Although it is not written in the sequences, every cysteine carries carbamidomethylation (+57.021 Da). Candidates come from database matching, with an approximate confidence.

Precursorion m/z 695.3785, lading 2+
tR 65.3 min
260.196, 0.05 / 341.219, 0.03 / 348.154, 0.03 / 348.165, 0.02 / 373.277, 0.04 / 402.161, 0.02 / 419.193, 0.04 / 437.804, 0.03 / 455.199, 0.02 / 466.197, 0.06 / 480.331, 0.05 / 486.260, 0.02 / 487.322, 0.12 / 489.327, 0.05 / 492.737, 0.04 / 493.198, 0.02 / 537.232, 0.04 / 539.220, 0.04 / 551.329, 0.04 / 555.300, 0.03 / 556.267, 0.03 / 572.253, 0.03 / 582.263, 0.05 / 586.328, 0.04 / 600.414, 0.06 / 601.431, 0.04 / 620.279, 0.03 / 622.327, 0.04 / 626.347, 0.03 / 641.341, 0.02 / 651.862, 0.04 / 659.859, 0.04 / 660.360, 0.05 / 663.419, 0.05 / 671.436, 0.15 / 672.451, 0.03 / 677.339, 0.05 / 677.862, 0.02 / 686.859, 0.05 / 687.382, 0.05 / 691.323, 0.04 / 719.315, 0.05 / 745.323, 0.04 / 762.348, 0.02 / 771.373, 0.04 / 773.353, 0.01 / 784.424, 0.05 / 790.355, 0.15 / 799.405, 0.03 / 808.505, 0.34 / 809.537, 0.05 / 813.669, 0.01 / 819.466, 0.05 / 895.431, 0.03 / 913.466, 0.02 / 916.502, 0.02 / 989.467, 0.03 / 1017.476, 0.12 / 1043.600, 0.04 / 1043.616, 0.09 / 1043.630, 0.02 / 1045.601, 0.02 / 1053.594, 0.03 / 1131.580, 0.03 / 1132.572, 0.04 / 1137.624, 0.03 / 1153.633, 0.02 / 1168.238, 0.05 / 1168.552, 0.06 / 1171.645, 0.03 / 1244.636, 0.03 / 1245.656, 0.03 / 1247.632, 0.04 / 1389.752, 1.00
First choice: AFEAYHALNLLK
Match probability: 99%
Could also be: none close
Precursor mass error: -2.0 ppm
Explained intensity: 58%
Protein match: GIY-YIG domain-containing protein (Fjoh_2998, A5FFK7)
Position in protein: 79-90
Neutral mass: 1388.742 Da
Residues whose order the peaks leave open: none
Peak annotations: {"260.20": "y2", "373.28": "y3", "487.32": "y4", "600.41": "y5", "671.44": "y6", "808.51": "y7", "1171.65": "y10", "586.33": "y10 2+", "659.86": "y11 2+", "348.15": "b3", "419.19": "b4", "582.26": "b5", "719.32": "b6", "790.36": "b7", "1017.48": "b9", "622.33": "b11 2+", "1153.63": "y10-H2O", "691.32": "a6", "686.86": "precursor-NH3 2+", "1389.75": "precursor", "341.22": "internal LNL", "660.36": "y11 2+ isotope"}

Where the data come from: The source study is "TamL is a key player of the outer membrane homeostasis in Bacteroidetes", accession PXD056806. The sample was sourced from Flavobacterium johnsoniae. The proteins underwent trypsin digestion. Instrument = timsTOF Pro.